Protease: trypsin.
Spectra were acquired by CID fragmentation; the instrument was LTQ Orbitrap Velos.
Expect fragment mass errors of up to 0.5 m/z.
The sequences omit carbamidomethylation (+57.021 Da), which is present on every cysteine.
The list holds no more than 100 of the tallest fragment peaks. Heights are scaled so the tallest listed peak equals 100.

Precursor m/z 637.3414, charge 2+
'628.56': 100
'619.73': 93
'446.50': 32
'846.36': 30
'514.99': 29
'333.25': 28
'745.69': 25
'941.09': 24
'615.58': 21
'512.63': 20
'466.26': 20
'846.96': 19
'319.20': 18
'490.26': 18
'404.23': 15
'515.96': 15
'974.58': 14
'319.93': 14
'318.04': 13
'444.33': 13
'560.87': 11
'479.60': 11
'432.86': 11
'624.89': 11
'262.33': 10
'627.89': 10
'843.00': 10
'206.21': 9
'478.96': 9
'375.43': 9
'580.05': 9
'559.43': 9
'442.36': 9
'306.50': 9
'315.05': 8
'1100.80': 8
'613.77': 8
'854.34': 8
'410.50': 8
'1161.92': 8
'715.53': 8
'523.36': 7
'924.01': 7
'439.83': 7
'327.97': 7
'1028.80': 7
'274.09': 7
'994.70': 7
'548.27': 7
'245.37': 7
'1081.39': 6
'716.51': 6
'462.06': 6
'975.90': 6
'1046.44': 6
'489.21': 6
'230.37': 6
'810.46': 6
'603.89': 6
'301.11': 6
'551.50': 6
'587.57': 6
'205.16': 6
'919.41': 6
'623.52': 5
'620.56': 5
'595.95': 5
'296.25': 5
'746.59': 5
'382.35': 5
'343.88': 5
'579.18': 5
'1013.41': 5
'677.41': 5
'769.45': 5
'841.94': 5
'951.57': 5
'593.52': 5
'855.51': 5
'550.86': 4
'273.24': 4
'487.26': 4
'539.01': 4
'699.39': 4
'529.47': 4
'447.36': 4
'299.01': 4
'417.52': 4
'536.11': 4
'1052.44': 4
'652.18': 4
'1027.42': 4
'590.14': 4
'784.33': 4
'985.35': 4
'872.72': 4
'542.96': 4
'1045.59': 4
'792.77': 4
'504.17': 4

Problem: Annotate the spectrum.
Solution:
262.33,y2
333.25,y3
446.50,y4
559.43,y5
745.69,y7
846.36,y8
974.58,y9
1045.59,y10
529.47,b5
715.53,b7
810.46,b8-H2O
994.70,b10-H2O
628.56,precursor-H2O 2+
447.36,y4 M+1
746.59,y7 M+1

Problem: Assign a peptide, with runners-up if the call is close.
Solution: LDAQTGEILASR 99%

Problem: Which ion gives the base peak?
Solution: m/z 628.56 represents precursor-H2O 2+, namely the whole peptide after loss of water.

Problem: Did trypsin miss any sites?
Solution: No missed sites.

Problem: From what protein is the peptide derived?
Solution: WSC domain-containing protein (BN1708_013787, A0A0G4LNY1), residues 138 to 149; it is shared, with other genes numbering 2.